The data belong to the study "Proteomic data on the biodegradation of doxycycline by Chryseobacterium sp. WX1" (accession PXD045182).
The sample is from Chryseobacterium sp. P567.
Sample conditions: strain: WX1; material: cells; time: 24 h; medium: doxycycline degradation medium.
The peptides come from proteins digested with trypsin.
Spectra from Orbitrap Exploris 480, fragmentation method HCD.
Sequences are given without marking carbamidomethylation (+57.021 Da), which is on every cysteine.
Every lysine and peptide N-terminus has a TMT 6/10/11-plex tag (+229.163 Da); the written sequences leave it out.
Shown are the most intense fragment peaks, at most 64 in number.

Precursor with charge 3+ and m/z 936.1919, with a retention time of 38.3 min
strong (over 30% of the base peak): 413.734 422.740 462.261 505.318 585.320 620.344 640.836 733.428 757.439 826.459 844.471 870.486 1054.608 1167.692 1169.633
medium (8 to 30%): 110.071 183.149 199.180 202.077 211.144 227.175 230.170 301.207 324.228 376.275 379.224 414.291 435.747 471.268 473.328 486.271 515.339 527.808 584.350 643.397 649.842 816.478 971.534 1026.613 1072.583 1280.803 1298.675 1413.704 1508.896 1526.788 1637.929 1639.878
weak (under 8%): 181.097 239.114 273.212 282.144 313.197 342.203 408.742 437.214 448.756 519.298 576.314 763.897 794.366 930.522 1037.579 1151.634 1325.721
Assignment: AITQNSPIIILDEPTTHLDEK
Confidence in the match: confident
Could also be: n/a
Theoretical neutral mass: 2805.5530 Da; Mass error: +0.3 ppm; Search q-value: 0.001
Fragment annotation: 376.28 is y1; 505.32 is y2; 620.34 is y3; 733.43 is y4; 870.49 is y5; 435.75 is y5^2; 971.53 is y6; 486.27 is y6^2; 1072.58 is y7; 1169.63 is y8; 585.32 is y8^2; 1298.68 is y9; 649.84 is y9^2; 1413.70 is y10; 1526.79 is y11; 763.90 is y11^2; 1639.88 is y12; 301.21 is b1; 414.29 is b2; 515.34 is b3; 643.40 is b4; 757.44 is b5; 844.47 is b6; 1054.61 is b8; 1167.69 is b9; 1508.90 is b12; 1637.93 is b13; 1037.58 is b17^2; 1151.63 is b19^2; 576.31 is y8-H2O^2; 640.84 is y9-H2O^2; 826.46 is b6-H2O; 273.21 is a1; 816.48 is a6; 1026.61 is a8; 930.52 is precursor-NH3^3; 183.15 is int. PI-CO; 199.18 is int. II-CO; 211.14 is int. PI; 227.18 is int. II; 239.11 is int. TH; 324.23 is int. PII; 342.20 is int. ILD; 437.21 is int. PTTH; 110.07 is imm. H; 230.17 is intact tag